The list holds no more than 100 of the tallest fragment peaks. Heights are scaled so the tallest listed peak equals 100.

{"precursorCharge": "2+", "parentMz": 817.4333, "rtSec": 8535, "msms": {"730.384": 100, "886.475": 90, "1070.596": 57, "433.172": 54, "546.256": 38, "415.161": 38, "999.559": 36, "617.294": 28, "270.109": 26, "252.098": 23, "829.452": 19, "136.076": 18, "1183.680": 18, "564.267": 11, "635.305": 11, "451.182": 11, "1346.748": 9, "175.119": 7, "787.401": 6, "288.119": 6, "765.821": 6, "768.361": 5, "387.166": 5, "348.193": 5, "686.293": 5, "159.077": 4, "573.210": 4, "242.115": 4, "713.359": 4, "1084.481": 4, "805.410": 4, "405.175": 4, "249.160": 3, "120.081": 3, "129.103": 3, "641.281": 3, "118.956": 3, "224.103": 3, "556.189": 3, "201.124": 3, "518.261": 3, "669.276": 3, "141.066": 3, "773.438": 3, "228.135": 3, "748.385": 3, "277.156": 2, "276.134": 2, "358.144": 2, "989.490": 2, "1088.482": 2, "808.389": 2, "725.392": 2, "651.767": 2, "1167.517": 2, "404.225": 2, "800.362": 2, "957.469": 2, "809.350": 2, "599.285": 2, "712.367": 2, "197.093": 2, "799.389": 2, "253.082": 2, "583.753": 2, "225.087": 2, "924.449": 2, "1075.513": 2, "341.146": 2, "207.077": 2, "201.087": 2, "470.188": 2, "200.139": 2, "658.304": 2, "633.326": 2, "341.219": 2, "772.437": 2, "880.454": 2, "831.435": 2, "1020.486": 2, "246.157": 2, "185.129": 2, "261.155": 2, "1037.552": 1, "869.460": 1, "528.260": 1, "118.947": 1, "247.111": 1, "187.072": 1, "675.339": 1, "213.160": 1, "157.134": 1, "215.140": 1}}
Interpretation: [+57.0215]-ETYIALGVPTQSAAR (toss-up, 50%) / E[+57.0215]TYIALGVPTQSAAR (long shot, 35%)
Too few site-determining ions to place the modification firmly.
Precursor neutral mass: 1632.852 Da
Identified fragments for the first candidate:
- y1, 175.119
- y2, 246.157
- y4, 404.225
- y6, 633.326
- y7, 730.384
- y8, 829.452
- y9, 886.475
- y10, 999.559
- y11, 1070.596
- y12, 1183.680
- y13, 1346.748
- b1, 187.072
- b2, 288.119
- b3, 451.182
- b4, 564.267
- b5, 635.305
- b6, 748.385
- b7, 805.410
- y7-H2O, 712.367
- y7-NH3, 713.359
- b2-H2O, 270.109
- b3-H2O, 433.172
- b4-H2O, 546.256
- b5-H2O, 617.294
- b7-H2O, 787.401
- a1, 159.077
- int. IA-CO, 157.134
- int. IA, 185.129
- int. YI-CO, 249.160
- int. YI, 277.156
- int. ALGV, 341.219
- int. YIA, 348.193
- imm Y, 136.076

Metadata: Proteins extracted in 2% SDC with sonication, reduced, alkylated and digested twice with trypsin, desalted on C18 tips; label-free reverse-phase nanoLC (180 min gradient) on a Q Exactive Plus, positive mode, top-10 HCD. Enzyme used for proteolysis: trypsin. For these spectra the fragmentation method was HCD.